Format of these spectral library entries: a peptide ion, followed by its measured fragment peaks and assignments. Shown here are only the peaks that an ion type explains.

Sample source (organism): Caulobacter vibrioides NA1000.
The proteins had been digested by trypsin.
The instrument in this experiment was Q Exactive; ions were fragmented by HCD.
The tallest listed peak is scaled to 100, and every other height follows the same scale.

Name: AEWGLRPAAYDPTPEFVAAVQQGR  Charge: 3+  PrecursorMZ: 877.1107
199.107,21 "internal-PT"
213.086,4 "internal-DP"
227.102,40 "internal-PE"
232.140,11 "y2"
242.149,4 "internal-VAA"
360.198,6 "y3"
374.171,35 "internal-PEF"
473.239,11 "internal-PEFV"
488.258,28 "y4"
544.274,5 "y10-NH3++"
587.327,35 "y5"
601.319,49 "y11++"
615.312,6 "internal-PEFVAA"
658.364,55 "y6"
713.365,15 "b6"
729.398,100 "y7"
828.474,47 "y8"
871.439,7 "precursor-NH3+++"
952.495,6 "b9"
975.534,45 "y9"
1104.575,13 "y10"
1115.573,21 "b10"
1201.631,79 "y11"
1230.586,97 "b11"
1400.697,15 "a13"
1410.692,13 "b13-H2O"
1411.678,7 "b13-NH3"
1428.689,61 "b13"
1429.691,61 "b13 isotope"
Estimated probability: 99%

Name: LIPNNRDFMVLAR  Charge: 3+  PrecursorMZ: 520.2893
120.081,8 "immonium F"
158.093,3 "y1-NH3"
175.119,12 "y1"
199.180,37 "a2"
227.175,7 "b2"
246.156,3 "y2"
359.240,8 "y3"
444.900,12 "y11+++"
458.309,8 "y4"
561.296,4 "y9++"
589.350,3 "y5"
597.272,4 "internal-PNNRD"
618.318,13 "y10++"
658.332,8 "y11-NH3++"
666.845,100 "y11++"
736.420,4 "y6"
Estimated probability: 99%